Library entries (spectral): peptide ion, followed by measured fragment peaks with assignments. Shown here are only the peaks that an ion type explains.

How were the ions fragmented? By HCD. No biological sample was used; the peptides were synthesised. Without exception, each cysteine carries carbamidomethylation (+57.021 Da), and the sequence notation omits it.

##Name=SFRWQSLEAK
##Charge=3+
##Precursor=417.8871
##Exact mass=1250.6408
Ion m/z;Abund;Annotation
120.081;18;F immonium
129.102;10;y1-H2O
147.113;8;y1
159.092;6;W immonium
207.113;60;a2
218.150;25;y2
235.108;11;b2
274.159;5;y5++
289.148;7;b4++
329.183;12;y3-H2O
344.170;5;b5-H2O++
344.666;6;b5-NH3++
347.193;15;y3
353.177;16;b5++
387.688;5;b6-H2O++
391.208;9;b3
396.694;9;b6++
411.884;34;prec-H2O+++
412.215;50;prec-NH3+++
460.277;21;y4
500.274;10;y8-H2O++
500.768;22;y8-NH3++
509.278;100;y8++
547.309;65;y5
574.300;11;y9-NH3++
577.290;8;b4
582.812;40;y9++
658.343;8;y6-NH3
705.348;6;b5
792.378;5;b6
Assignment confidence: 99%

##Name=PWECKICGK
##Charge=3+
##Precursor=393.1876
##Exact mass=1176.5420
Ion m/z;Abund;Annotation
129.102;57;y1-H2O
130.086;11;y1-NH3
133.043;4;C(cam) immonium
147.113;17;y1
159.092;17;W immonium
204.134;15;y2
239.128;6;y4++
256.144;24;a2
284.139;28;b2
288.134;5;internal WE-CO
289.133;6;internal CK
316.129;10;internal WE
364.165;47;y3
383.191;33;y6++
387.185;9;prec-H2O+++
387.513;9;prec-NH3+++
398.694;3;b6-H2O++
407.698;5;b6++
413.182;18;b3
438.707;45;y7-H2O++
447.713;21;y7++
477.249;39;y4
532.238;33;y8-NH3++
540.752;100;y8++
573.213;8;b4
605.344;8;y5
701.308;6;b5
765.374;16;y6
894.416;7;y7
Assignment confidence: 99%

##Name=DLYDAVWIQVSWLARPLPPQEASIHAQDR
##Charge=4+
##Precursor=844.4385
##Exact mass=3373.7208
Ion m/z;Abund;Annotation
136.076;27;Y immonium
159.091;11;W immonium
175.118;8;y1
201.123;32;a2
229.118;21;b2
272.176;11;internal WI-CO
300.170;9;internal WI
350.134;10;internal YDA
507.208;13;b4
578.246;32;b5
674.834;42;y12++
677.312;26;b6
695.704;12;y18+++
724.715;12;y19+++
731.376;8;y13++
757.738;14;y20+++
779.902;13;y14++
787.410;10;y27++++
787.660;8;y27++++ M+1
800.424;40;y21+++
838.119;69;y22+++
863.389;8;b7
893.472;12;y16++
900.146;100;y23+++
933.168;32;y24+++
950.013;9;y17++
956.843;8;y25+++
957.179;21;y25+++ M+1
995.188;11;y26+++
1043.049;11;y18++
1086.567;25;y19++
1136.107;17;y20++
1136.607;27;y20++ M+1
1200.133;25;y21++
Assignment confidence: 99%

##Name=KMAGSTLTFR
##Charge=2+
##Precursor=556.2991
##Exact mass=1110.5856
Ion m/z;Abund;Annotation
101.107;2;a1
120.081;3;F immonium
175.119;12;y1
242.131;3;b2-H2O
243.116;4;b2-NH3
260.142;12;b2
314.154;3;b3-NH3
331.180;5;b3
423.235;3;y3
492.252;7;y9++
536.320;3;y4
547.300;24;prec-H2O++
547.788;73;prec-NH3++
637.367;7;y5
689.358;3;b7
724.399;7;y6
781.419;24;y7
852.457;100;y8
937.477;3;b9
983.497;89;y9
Assignment confidence: 99%